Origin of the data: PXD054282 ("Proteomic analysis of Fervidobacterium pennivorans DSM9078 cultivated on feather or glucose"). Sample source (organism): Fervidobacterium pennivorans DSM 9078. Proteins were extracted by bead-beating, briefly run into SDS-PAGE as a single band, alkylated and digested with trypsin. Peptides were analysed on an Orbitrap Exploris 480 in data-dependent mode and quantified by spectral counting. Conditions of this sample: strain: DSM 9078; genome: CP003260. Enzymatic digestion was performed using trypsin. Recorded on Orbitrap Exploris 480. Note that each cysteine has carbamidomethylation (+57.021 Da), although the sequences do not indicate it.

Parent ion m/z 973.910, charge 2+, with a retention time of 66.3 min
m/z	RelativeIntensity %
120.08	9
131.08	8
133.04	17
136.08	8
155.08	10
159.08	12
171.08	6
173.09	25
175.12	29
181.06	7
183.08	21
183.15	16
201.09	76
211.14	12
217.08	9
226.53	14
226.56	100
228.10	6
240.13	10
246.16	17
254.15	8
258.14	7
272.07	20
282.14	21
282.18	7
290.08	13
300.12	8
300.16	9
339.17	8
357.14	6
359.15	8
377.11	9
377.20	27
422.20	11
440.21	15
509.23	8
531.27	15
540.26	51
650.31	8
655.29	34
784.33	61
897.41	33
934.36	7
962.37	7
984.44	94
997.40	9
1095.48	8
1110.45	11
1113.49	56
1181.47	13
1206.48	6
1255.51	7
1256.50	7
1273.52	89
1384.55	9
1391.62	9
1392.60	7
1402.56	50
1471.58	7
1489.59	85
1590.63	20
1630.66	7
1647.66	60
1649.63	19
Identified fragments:
131.08  int(GT-28)
133.04  Imm-C(cam)
136.08  Imm-Y
159.08  int(GT)
173.09  a2
175.12  y1
183.08  b2-18
201.09  b2
217.08  int(SE)
240.13  int(VGT-18)
246.16  y2
258.14  int(VGT)
272.07  int(EC-18)
282.14  b3-18
290.08  int(EC)
300.16  b3
339.17  b4-18
377.11  int(SEC)
377.20  y3
440.21  b5-18
540.26  y4
655.29  y5
784.33  y6
897.41  y7
984.44  y8
1095.48  y9-18
1113.49  y9
1255.51  y10-18
1273.52  y10
1384.55  y11-18
1402.56  y11
1471.58  y12-18
1489.59  y12
1590.63  y13
1647.66  y14
Proposed peptide: EAVGTSECESIEDYMAR (99%)
Modified residues: only the fixed ones
Elemental formula: C78H123N21O33S2
Matched intensity: 74%
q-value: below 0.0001
Protein: NADH:ubiquinone oxidoreductase, NADH-binding (51 kD) subunit (Ferpe_0861, H9UBT2)
Organism: Fervidobacterium pennivorans
Precursor neutral mass: 1945.805 Da
Residues whose order the peaks leave open: E1-A2